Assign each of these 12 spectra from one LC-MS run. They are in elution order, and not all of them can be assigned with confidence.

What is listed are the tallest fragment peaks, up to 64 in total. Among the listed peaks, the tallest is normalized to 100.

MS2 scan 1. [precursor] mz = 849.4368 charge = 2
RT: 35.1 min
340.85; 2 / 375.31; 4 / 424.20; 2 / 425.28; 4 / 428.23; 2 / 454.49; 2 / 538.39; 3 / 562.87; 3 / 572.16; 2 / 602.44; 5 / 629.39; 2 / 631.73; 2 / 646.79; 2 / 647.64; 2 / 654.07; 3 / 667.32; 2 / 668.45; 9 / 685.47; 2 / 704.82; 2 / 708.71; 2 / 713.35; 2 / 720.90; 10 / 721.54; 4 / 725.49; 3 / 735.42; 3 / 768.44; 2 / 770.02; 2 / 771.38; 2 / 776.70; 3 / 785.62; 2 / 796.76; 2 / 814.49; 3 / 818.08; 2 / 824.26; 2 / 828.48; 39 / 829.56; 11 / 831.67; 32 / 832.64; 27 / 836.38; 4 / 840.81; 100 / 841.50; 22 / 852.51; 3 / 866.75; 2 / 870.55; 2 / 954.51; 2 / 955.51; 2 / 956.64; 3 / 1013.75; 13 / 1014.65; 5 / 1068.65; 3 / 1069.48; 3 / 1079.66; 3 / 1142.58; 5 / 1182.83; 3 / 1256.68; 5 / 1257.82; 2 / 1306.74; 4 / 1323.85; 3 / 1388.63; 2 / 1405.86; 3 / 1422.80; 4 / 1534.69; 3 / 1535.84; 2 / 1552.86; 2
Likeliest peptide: QQ(+0.98)ALNEGKPENIVEK
Posterior probability: 70%
Other possibilities: QQALN(+0.98)EGKPENIVEK (25%)
The fragments leave the site open.
Fragment ions for the first candidate:
- 375.31: y3
- 602.44: y5
- 828.48: y7
- 956.64: y8
- 1013.75: y9
- 1142.58: y10
- 1256.68: y11
- 720.90: y13++
- 785.62: y14++
- 870.55: b8
- 1323.85: b12
- 562.87: y10-H2O++
- 425.28: b4-NH3
- 538.39: b5-H2O
- 668.45: b6-NH3
- 725.49: b7-NH3
- 852.51: b8-H2O
- 1079.66: b10-NH3
- 1306.74: b12-NH3
- 1405.86: b13-NH3
- 1068.65: a10
- 840.81: precursor-H2O++
- 829.56: y7 M+1
- 1014.65: y9 M+1
- 1257.82: y11 M+1

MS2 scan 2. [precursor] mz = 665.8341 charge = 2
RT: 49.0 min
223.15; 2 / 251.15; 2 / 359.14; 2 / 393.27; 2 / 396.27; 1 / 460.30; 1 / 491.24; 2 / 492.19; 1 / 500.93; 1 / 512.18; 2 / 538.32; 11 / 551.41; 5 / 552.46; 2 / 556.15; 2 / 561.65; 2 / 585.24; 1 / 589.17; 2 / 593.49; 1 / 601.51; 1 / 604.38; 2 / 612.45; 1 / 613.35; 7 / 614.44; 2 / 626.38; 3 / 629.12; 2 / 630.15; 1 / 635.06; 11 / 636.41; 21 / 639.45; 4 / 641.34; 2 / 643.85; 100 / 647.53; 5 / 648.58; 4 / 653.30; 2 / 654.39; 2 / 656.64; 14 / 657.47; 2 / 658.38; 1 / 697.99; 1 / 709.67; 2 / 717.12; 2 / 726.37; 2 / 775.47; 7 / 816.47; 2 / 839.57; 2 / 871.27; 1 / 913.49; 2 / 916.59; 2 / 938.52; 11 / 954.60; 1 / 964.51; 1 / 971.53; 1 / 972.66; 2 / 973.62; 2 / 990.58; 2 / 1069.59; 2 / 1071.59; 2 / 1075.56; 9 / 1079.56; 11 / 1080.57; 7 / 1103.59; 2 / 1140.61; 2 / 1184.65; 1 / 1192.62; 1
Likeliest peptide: HIYAQIIDDNK selected as M+1
Posterior probability: 20%
Other possibilities: HIYAQIIDDN(+0.98)K (15%); anything else (65%)
Fragment ions for the first candidate:
- 491.24: y4
- 916.59: y8
- 1079.56: y9
- 251.15: b2
- 613.35: b5
- 223.15: a2
- 656.64: precursor-H2O++
- 614.44: b5 M+1
- 1080.57: y9 M+1

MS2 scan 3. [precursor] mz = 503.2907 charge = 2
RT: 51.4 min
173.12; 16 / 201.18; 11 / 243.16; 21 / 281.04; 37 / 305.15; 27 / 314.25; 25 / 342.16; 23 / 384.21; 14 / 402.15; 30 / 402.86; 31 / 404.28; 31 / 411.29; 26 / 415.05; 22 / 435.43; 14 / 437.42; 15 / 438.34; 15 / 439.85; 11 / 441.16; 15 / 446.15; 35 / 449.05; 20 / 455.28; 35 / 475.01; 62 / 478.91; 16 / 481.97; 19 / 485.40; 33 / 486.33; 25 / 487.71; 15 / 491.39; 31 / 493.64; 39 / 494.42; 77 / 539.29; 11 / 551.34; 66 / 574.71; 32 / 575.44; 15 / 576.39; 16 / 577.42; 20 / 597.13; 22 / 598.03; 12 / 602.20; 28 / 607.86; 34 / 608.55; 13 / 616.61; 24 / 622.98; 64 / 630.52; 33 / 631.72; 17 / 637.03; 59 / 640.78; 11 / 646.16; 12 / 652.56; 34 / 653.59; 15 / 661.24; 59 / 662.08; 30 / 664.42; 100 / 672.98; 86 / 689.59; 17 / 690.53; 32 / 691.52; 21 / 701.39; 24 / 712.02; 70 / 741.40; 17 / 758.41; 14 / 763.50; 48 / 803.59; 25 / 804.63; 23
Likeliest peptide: GGQVLFVGTK
Posterior probability: 99%
Mods: none
Intensity explained: 30%
Backbone bonds with an ion: 7 of 9
Order not fixed by the main ion series: G2-Q3, T9-K10
Fragment ions:
- 305.15: y3
- 404.28: y4
- 551.34: y5
- 664.42: y6
- 763.50: y7
- 475.01: y9++
- 243.16: b3
- 342.16: b4
- 455.28: b5
- 701.39: b7
- 758.41: b8
- 741.40: b8-NH3
- 314.25: a4
- 494.42: precursor-H2O++

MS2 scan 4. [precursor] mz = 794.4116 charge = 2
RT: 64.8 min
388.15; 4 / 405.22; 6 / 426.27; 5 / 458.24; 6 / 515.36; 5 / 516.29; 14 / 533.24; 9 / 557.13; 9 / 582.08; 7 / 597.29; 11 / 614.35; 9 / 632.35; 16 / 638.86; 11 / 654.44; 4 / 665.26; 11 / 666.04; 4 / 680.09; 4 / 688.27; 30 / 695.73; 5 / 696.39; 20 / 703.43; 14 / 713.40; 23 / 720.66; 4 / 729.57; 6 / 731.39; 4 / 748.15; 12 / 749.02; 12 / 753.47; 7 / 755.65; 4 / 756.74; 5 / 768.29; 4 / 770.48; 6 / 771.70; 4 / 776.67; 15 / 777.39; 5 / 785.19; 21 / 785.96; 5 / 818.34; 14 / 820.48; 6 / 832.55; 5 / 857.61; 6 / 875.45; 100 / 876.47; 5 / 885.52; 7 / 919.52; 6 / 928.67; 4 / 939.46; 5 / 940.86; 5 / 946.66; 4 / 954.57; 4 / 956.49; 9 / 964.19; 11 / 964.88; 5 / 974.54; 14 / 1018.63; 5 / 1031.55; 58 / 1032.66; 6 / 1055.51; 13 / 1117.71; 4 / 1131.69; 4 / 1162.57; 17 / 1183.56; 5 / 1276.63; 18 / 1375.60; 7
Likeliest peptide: no confident match

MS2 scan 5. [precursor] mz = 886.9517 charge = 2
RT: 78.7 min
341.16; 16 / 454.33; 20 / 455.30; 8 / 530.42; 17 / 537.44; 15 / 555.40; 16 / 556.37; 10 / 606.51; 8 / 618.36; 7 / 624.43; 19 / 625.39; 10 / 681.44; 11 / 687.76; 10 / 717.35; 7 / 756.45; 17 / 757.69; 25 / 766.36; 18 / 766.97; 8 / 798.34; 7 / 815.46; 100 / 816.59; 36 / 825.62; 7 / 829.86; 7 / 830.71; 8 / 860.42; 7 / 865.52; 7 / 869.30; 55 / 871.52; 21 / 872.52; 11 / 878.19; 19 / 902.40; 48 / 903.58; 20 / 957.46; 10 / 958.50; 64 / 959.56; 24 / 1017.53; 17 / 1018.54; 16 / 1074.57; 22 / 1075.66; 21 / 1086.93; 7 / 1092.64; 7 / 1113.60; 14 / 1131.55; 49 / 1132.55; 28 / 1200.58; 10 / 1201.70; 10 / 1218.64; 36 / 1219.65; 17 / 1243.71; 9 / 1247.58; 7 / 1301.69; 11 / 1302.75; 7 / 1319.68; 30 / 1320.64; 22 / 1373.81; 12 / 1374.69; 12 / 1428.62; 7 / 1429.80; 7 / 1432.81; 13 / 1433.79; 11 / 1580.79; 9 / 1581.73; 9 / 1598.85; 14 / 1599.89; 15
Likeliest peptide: (+57.02)-IAVLTSGGDSPGMNAAVR
Posterior probability: 75%
Other possibilities: anything else (25%)
Fragment ions:
- 530.42: y5
- 815.46: y8
- 902.40: y9
- 1017.53: y10
- 1074.57: y11
- 1131.55: y12
- 1218.64: y13
- 1319.68: y14
- 1432.81: y15
- 766.36: y16++
- 341.16: b3
- 454.33: b4
- 555.40: b5
- 756.45: b8
- 871.52: b9
- 958.50: b10
- 1243.71: b13
- 1428.62: b15
- 1598.85: b17
- 798.34: y8-NH3
- 1113.60: y12-H2O
- 1200.58: y13-H2O
- 1301.69: y14-H2O
- 537.44: b5-H2O
- 624.43: b6-H2O
- 681.44: b7-H2O
- 1580.79: b17-H2O
- 878.19: precursor-H2O++
- 455.30: b4 M+1
- 625.39: b6-H2O M+1
- 816.59: y8 M+1
- 872.52: b9 M+1
- 903.58: y9 M+1
- 959.56: b10 M+1
- 1132.55: y12 M+1
- 1219.65: y13 M+1
- 1302.75: y14-H2O M+1
- 1320.64: y14 M+1
- 1429.80: b15 M+1
- 1433.79: y15 M+1
- 1581.73: b17-H2O M+1
- 1599.89: b17 M+1

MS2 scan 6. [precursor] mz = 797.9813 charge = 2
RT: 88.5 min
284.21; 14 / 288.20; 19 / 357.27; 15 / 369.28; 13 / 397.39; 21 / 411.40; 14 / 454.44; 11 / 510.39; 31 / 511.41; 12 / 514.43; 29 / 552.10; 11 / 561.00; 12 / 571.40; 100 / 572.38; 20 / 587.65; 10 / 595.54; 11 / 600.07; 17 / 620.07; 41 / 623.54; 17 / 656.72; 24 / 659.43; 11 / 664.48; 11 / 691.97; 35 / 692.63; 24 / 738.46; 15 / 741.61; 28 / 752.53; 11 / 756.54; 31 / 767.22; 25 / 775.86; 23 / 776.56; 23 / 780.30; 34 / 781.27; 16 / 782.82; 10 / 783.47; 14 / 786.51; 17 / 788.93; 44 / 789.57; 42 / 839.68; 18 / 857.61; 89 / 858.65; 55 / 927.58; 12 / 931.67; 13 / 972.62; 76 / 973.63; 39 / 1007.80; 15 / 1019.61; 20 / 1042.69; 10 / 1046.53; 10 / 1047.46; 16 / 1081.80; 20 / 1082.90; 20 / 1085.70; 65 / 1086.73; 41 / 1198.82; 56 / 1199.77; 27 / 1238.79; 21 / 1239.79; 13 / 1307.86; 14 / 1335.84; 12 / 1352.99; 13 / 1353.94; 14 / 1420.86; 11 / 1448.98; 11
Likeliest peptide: IVAILLDTK(+57.02)GPEIR
Posterior probability: 75%
Other possibilities: anything else (25%)
Fragment ions:
- 288.20: y2
- 514.43: y4
- 571.40: y5
- 756.54: y6
- 857.61: y7
- 972.62: y8
- 1085.70: y9
- 1198.82: y10
- 600.07: y10++
- 656.72: y11++
- 691.97: y12++
- 741.61: y13++
- 284.21: b3
- 397.39: b4
- 510.39: b5
- 623.54: b6
- 839.68: b8
- 1081.80: b10
- 1307.86: b12
- 1420.86: b13
- 1007.80: b9-NH3
- 369.28: a4
- 595.54: a6
- 738.46: b7 or y6-H2O
- 788.93: precursor-H2O++
- 511.41: b5 M+1
- 572.38: y5 M+1
- 858.65: y7 M+1
- 973.63: y8 M+1
- 1086.73: y9 M+1
- 1199.77: y10 M+1

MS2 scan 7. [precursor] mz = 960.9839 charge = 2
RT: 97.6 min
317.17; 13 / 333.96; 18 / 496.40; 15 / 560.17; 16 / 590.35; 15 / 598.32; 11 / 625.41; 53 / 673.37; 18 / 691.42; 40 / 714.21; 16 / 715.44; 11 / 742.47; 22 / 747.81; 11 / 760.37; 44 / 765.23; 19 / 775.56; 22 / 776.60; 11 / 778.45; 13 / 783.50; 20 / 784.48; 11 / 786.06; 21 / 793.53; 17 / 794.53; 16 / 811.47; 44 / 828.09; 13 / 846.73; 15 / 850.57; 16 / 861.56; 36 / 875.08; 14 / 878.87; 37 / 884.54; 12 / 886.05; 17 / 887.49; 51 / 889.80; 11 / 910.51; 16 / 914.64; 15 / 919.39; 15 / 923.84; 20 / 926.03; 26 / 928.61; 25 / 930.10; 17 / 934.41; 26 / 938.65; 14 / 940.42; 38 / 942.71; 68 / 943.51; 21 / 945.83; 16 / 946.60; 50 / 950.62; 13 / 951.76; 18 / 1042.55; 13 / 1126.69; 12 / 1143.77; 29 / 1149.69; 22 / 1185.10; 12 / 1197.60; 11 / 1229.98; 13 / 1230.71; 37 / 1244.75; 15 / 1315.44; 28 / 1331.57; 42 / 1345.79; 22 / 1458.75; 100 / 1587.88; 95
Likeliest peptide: VVYDITSK(+57.02)PPSTIEWE
Posterior probability: 75%
Other possibilities: anything else (25%)
Fragment ions:
- 861.56: y7
- 1143.77: y9
- 1230.71: y10
- 1331.57: y11
- 590.35: b5
- 691.42: b6
- 778.45: b7
- 1244.75: b11
- 1345.79: b12
- 1458.75: b13
- 1587.88: b14
- 887.49: b15++
- 1126.69: y9-NH3
- 673.37: b6-H2O
- 760.37: b7-H2O
- 946.60: b8-NH3
- 1042.55: b9-H2O

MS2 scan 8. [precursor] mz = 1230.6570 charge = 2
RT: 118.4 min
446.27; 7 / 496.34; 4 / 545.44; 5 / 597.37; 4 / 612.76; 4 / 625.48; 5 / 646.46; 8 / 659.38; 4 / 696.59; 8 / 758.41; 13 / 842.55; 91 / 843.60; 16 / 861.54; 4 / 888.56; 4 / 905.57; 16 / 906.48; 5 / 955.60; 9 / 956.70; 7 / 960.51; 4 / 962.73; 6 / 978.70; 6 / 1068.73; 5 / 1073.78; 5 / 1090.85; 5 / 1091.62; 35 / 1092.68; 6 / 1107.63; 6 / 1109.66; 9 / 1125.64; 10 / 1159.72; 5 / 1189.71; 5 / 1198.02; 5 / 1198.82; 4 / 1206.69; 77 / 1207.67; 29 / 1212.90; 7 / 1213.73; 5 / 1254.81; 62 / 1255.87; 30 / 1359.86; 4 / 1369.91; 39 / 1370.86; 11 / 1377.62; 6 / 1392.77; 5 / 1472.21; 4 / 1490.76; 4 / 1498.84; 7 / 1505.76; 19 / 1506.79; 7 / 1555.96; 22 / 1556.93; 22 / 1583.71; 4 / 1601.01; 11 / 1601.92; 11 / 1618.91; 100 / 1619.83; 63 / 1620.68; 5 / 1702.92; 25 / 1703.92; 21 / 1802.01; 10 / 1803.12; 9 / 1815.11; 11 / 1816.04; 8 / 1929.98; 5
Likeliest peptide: KIGMTQVFGEN(+0.98)GELIPVTVVEAK
Posterior probability: 99%
Mods: deamidation on N11
Intensity explained: 87%
Backbone bonds with an ion: 13 of 22
Order not fixed by the main ion series: K1-T5, G12-E13, P16-V17, V20-K23
Fragment ions:
- 446.27: y4
- 545.44: y5
- 646.46: y6
- 842.55: y8
- 955.60: y9
- 1068.73: y10
- 1254.81: y12
- 1369.91: y13
- 1498.84: y14
- 1555.96: y15
- 1702.92: y16
- 1802.01: y17
- 1929.98: y18
- 659.38: b6
- 758.41: b7
- 905.57: b8
- 962.73: b9
- 1091.62: b10
- 1206.69: b11
- 1392.77: b13
- 1505.76: b14
- 1618.91: b15
- 1815.11: b17
- 888.56: b8-NH3
- 1189.71: b11-NH3
- 1601.01: b15-H2O
- 843.60: y8 M+1
- 906.48: b8 M+1
- 956.70: y9 M+1
- 1092.68: b10 M+1
- 1207.67: b11 M+1
- 1255.87: y12 M+1
- 1370.86: y13 M+1
- 1506.79: b14 M+1
- 1556.93: y15 M+1
- 1601.92: b15-H2O M+1
- 1619.83: b15 M+1
- 1703.92: y16 M+1
- 1803.12: y17 M+1
- 1816.04: b17 M+1

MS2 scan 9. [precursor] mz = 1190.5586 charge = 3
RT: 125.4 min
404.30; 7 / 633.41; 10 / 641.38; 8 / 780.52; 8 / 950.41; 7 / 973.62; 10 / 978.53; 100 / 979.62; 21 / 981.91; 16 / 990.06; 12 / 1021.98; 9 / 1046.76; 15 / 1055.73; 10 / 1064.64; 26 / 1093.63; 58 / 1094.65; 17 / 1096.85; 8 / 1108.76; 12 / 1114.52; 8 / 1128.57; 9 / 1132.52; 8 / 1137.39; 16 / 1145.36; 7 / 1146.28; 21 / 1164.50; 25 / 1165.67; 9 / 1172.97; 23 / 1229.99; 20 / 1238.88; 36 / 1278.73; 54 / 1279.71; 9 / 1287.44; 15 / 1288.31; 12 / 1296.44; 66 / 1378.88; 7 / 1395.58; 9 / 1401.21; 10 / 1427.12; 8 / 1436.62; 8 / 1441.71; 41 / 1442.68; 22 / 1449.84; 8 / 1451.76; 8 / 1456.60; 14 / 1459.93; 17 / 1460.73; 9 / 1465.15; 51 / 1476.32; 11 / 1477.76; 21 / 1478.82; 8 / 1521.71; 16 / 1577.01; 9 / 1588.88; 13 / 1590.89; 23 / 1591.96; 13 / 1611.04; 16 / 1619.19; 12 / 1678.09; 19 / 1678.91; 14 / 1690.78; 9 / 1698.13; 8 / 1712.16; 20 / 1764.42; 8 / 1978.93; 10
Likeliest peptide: NVADQIGATTHVGNVLSSDTFYN(+0.98)ADPTFNDAWK
Posterior probability: 50%
Other possibilities: NVADQIGATTHVGN(+0.98)VLSSDTFYNADPTFNDAWK (20%); anything else (30%)
The fragments leave the site open.
Fragment ions for the first candidate:
- 404.30: y3
- 633.41: y5
- 780.52: y6
- 978.53: y8
- 1093.63: y9
- 1164.50: y10
- 1442.68: y12
- 1690.78: y14
- 1096.85: y19++
- 1401.21: y25++
- 1436.62: y26++
- 1465.15: y27++
- 1521.71: y28++
- 641.38: b6
- 1378.88: b14
- 1477.76: b15
- 1590.89: b16
- 1064.64: b21++
- 1146.28: b22++
- 1238.88: b24++
- 1296.44: b25++
- 1395.58: b27++
- 1619.19: b31++
- 1712.16: b32++
- 1577.01: y29-H2O++
- 1055.73: b21-H2O++
- 1449.84: a15
- 979.62: y8 M+1
- 1094.65: y9 M+1
- 1165.67: y10 M+1
- 1478.82: b15 M+1
- 1591.96: b16 M+1

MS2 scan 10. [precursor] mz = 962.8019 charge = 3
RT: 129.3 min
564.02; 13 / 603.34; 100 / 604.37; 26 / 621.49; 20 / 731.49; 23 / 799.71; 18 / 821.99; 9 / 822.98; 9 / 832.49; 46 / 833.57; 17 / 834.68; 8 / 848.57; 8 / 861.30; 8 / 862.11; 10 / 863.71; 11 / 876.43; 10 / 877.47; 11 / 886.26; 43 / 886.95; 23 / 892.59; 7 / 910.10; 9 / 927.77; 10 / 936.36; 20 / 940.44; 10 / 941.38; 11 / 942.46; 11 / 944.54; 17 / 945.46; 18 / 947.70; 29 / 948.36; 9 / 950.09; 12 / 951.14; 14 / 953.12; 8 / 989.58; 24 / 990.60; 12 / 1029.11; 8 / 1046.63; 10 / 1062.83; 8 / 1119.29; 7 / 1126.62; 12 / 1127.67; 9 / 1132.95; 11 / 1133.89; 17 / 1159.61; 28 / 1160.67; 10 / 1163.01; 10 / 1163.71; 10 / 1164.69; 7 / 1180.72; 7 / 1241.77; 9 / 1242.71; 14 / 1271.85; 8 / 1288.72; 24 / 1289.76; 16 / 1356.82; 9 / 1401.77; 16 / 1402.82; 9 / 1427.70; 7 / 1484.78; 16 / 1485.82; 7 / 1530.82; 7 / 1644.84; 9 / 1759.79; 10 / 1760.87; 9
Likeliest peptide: NDEFDRVLGLELGADDYMTKPFSPR selected as M+1
Posterior probability: 99%
Mods: none
Intensity explained: 59%
Backbone bonds with an ion: 12 of 24
Order not fixed by the main ion series: N1-D2, E3-V7, G9-L10, A14-D15, Y17-M18, P21-R25
Fragment ions:
- 603.34: y5
- 731.49: y6
- 832.49: y7
- 1126.62: y9
- 564.02: y9++
- 1241.77: y10
- 621.49: y10++
- 1427.70: y12
- 1484.78: y13
- 799.71: y14++
- 886.26: y23+++
- 876.43: b7
- 989.58: b8
- 1159.61: b10
- 1288.72: b11
- 1401.77: b12
- 1644.84: b15
- 822.98: b15++
- 1759.79: b16
- 953.12: b17-H2O++
- 848.57: a7
- 604.37: y5 M+1
- 833.57: y7 M+1
- 990.60: b8 M+1
- 1127.67: y9 M+1
- 1160.67: b10 M+1
- 1289.76: b11 M+1
- 1402.82: b12 M+1
- 1485.82: y13 M+1
- 1760.87: b16 M+1

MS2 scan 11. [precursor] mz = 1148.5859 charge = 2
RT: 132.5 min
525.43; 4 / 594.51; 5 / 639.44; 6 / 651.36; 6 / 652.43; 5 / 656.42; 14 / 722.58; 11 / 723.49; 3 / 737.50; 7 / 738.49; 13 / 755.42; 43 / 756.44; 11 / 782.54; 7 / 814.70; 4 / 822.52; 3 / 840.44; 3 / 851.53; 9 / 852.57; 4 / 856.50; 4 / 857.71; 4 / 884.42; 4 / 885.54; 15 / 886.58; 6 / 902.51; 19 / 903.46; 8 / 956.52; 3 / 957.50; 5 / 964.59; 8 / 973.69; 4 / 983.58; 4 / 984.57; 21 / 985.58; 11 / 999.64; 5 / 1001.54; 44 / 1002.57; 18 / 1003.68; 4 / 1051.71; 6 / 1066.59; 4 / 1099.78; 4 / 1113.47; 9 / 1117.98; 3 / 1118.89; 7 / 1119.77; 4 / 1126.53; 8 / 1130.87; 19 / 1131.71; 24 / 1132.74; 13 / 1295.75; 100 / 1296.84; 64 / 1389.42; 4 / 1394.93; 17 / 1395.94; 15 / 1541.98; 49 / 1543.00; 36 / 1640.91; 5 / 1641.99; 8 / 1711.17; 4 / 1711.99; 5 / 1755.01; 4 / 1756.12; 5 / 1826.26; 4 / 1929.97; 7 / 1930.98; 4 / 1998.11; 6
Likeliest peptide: (+57.02)-LQGDANVFVFPSLEAGNIGYK
Posterior probability: 50%
Other possibilities: (+57.02)-IQGDANVFVFPSLEAGNIGYK (5%); LQGD(+57.02)ANVFVFPSLEAGNIGYK (5%); anything else (40%)
Fragment ions for the first candidate:
- 594.51: y5
- 651.36: y6
- 722.58: y7
- 851.53: y8
- 964.59: y9
- 1051.71: y10
- 1295.75: y12
- 1394.93: y13
- 1541.98: y14
- 1640.91: y15
- 1755.01: y16
- 1998.11: y19
- 999.64: y19++
- 656.42: b6
- 755.42: b7
- 902.51: b8
- 1001.54: b9
- 1929.97: b18
- 525.43: b5-NH3
- 737.50: b7-H2O
- 738.49: b7-NH3
- 884.42: b8-H2O
- 885.54: b8-NH3
- 983.58: b9-H2O
- 984.57: b9-NH3
- 973.69: a9
- 1131.71: b10-NH3 or y11-NH3
- 723.49: y7 M+1
- 756.44: b7 M+1
- 852.57: y8 M+1
- 886.58: b8-NH3 M+1
- 903.46: b8 M+1
- 985.58: b9-NH3 M+1
- 1002.57: b9 M+1
- 1296.84: y12 M+1
- 1395.94: y13 M+1
- 1543.00: y14 M+1
- 1756.12: y16 M+1
- 1930.98: b18 M+1

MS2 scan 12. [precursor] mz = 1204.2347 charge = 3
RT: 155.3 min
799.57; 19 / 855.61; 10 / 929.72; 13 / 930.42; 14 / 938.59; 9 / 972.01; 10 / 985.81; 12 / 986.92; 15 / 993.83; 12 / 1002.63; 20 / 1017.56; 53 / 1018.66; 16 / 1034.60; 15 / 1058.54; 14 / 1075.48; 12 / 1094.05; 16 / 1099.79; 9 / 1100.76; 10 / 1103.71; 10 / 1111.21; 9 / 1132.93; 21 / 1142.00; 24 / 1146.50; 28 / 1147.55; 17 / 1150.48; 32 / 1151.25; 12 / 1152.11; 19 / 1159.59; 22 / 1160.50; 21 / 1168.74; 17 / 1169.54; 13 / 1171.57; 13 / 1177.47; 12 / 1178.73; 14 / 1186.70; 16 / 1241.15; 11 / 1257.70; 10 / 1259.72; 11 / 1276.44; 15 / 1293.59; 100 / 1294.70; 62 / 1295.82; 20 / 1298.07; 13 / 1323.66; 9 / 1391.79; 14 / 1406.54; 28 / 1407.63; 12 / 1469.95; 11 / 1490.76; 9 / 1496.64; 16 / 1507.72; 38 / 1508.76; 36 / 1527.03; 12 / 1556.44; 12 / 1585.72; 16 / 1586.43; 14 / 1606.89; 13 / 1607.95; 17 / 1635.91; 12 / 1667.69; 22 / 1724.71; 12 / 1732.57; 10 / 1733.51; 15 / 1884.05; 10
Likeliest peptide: IKNENANAATALTDVTTQ(+0.98)FVTIFESMDNEYMK
Posterior probability: 20%
Other possibilities: IKNENAN(+0.98)AATALTDVTTQFVTIFESMDNEYMK (20%); IKNEN(+0.98)ANAATALTDVTTQFVTIFESMDNEYMK (20%); IKN(+0.98)ENANAATALTDVTTQFVTIFESMDNEYMK (20%); anything else (20%)
The fragments leave the site open.
Fragment ions for the first candidate:
- 799.57: y6
- 930.42: y7
- 1017.56: y8
- 1146.50: y9
- 1293.59: y10
- 1406.54: y11
- 1507.72: y12
- 1606.89: y13
- 1150.48: y19++
- 855.61: b8
- 1527.03: b15
- 929.72: b18++
- 1159.59: b22++
- 1298.07: b24++
- 1585.72: b29++
- 1667.69: b30++
- 1490.76: y12-NH3
- 1018.66: y8 M+1
- 1147.55: y9 M+1
- 1294.70: y10 M+1
- 1407.63: y11 M+1
- 1508.76: y12 M+1

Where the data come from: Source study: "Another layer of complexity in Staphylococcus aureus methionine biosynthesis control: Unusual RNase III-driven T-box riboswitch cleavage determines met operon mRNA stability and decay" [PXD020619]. Sample source (organism): Staphylococcus aureus subsp. aureus str. Newman. Conditions of this sample: strain: Newman; material: cells; medium: chemically defined medium without methionine; treatment: methionine addition after methionine deprivation; dose: 10 mM methionine; time: 240 min after methionine addition; method: Orbitrap Elite, label-free. Enzyme: trypsin. Peptide fragmentation: CID. Fragments were measured at unit resolution, so match them within 0.5 m/z.